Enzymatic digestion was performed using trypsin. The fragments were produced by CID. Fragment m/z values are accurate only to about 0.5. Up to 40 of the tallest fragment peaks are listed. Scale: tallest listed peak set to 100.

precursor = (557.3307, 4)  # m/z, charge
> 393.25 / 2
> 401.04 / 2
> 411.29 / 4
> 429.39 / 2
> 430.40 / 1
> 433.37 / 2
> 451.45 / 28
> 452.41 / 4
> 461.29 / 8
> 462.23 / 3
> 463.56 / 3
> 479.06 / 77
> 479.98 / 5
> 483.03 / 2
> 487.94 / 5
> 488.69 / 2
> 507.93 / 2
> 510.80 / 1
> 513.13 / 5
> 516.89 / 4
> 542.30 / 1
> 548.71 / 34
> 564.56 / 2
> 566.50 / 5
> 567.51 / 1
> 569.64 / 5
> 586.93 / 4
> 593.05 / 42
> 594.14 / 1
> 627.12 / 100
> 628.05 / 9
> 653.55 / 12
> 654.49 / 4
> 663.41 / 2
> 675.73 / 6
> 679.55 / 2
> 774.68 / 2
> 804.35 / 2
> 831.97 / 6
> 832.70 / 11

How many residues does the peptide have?
Residue count: 14.

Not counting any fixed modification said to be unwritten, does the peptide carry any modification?
Yes, the peptide carries a TMTpro tag on the N-terminus and a TMTpro tag on K14.

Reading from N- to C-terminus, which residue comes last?
Lysine (K)

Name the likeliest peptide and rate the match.
#1 (tmtpro)-HEQILVLDPPTDLK(tmtpro), probability 99%

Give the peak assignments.
- y1, 451.45
- y1 isotope, 452.41
- y6++, 487.94
- y2, 564.56
- b7++, 569.64
- b8++, 627.12
- b12++, 831.97

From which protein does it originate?
Vesicle-associated membrane protein-associated protein A (VAPA, Q9P0L0), residues 11 to 24.

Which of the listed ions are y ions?
y1, y2 and y6.

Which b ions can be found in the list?
b7, b8 and b12.

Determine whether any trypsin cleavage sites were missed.
Missed sites: 0.